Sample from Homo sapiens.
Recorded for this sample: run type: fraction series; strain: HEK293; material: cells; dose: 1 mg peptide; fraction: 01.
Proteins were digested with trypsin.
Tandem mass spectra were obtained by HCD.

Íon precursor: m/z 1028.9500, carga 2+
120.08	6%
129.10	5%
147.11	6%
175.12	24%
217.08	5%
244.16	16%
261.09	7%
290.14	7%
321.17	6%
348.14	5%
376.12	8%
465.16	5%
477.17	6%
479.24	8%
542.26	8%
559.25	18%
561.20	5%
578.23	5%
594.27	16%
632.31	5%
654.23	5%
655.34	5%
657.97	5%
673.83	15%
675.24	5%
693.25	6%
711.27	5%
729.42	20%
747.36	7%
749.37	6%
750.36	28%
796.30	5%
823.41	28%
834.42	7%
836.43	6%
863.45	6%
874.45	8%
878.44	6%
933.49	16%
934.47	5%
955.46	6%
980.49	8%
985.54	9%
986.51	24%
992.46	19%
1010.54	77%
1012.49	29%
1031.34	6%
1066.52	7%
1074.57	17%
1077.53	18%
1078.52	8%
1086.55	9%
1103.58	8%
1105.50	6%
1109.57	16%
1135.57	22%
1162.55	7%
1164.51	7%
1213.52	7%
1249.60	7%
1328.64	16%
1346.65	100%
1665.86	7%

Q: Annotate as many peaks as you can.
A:
y1 147.11
y3 321.17
y5 479.24
y6 594.27
y8 750.36
y9 863.45
y10 934.47
y13 1162.55
y14 1249.60
y15 1346.65
y15^2+ 673.83
y16^2+ 747.36
b2 261.09
b3 376.12
b4 477.17
b6 711.27
y1-H2O 129.10
y15-H2O 1328.64
b6-H2O 693.25
imm. F 120.08

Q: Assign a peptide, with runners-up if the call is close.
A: MEDTSFPSGGNAIGVN[Deamidated]SASSK [very likely]

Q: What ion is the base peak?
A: The peak at m/z 1346.65 comes from y15, that is, the last 15 residues (PSGGNAIGVNSASSK), charge 1+.